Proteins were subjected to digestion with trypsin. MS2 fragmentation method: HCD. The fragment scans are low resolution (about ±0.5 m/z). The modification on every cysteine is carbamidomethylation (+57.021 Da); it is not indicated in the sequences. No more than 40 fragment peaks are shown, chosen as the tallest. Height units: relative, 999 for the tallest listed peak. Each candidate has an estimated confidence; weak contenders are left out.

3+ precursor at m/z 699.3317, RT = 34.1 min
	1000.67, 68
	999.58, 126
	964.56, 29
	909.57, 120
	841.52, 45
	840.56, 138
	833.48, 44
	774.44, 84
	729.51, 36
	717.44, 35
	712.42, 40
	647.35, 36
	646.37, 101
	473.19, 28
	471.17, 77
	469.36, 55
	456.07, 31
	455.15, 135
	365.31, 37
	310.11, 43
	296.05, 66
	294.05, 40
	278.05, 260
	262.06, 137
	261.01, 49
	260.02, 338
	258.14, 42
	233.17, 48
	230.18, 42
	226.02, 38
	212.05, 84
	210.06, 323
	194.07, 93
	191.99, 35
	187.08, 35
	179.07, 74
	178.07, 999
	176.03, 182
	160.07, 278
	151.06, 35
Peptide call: FLVHSQQPCPQGAPNCQK
How sure: 90%
Could also be: nothing close
Calculated mass: 2094.9728 Da
Intensity explained: 20%
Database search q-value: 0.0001
Observed mass: 2094.973 Da
Residues the ladder does not order: F1-Q6, P8-C9, P10-Q11, P14-K18
Ion assignments:
	1000.67, 68 "y9 M+1"
	999.58, 126 "y9"
	964.56, 29 "?"
	909.57, 120 "a8 or y16-18^2+"
	841.52, 45 "b7 M+1"
	840.56, 138 "b7"
	833.48, 44 "?"
	774.44, 84 "y7"
	729.51, 36 "?"
	717.44, 35 "y6"
	712.42, 40 "b6"
	647.35, 36 "y5 M+1"
	646.37, 101 "y5"
	473.19, 28 "?"
	471.17, 77 "?"
	469.36, 55 "?"
	456.07, 31 "?"
	455.15, 135 "?"
	365.31, 37 "?"
	310.11, 43 "?"
	296.05, 66 "?"
	294.05, 40 "?"
	278.05, 260 "?"
	262.06, 137 "?"
	261.01, 49 "?"
	260.02, 338 "?"
	258.14, 42 "y2-17"
	233.17, 48 "a2"
	230.18, 42 "?"
	226.02, 38 "?"
	212.05, 84 "?"
	210.06, 323 "?"
	194.07, 93 "?"
	191.99, 35 "?"
	187.08, 35 "?"
	179.07, 74 "?"
	178.07, 999 "?"
	176.03, 182 "?"
	160.07, 278 "?"
	151.06, 35 "?"